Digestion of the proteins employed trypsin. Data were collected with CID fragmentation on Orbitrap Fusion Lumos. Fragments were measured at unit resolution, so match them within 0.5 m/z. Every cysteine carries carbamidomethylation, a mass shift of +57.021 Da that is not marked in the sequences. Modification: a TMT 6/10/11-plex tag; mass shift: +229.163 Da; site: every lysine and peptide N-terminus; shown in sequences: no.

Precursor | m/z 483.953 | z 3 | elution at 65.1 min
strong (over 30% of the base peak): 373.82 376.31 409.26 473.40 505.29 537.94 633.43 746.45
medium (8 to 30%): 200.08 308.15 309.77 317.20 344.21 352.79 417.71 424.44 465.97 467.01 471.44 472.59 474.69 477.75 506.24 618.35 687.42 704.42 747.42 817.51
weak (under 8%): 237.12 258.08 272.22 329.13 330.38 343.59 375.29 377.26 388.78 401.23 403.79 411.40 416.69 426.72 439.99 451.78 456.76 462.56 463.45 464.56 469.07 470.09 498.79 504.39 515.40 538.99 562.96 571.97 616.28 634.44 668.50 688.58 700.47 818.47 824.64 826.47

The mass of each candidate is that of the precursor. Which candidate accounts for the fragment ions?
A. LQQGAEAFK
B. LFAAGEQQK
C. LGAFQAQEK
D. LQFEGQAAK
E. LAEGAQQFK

Result: C, LGAFQAQEK.

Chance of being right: 99%
Annotated peaks: {"b6++": 409.26, "b8++": 537.94, "b7++": 473.40, "y2": 505.29, "y1": 376.31, "b5": 746.45, "b5++": 373.82, "y3": 633.43, "b6": 817.51, "y3++": 317.20, "y4++": 352.79, "b4": 618.35, "b3": 471.44, "y4": 704.42, "b5 isotope": 747.42, "b4++": 309.77, "y2 isotope": 506.24, "y4-NH3": 687.42, "y1 isotope": 377.26, "y3 isotope": 634.44, "b6 isotope": 818.47}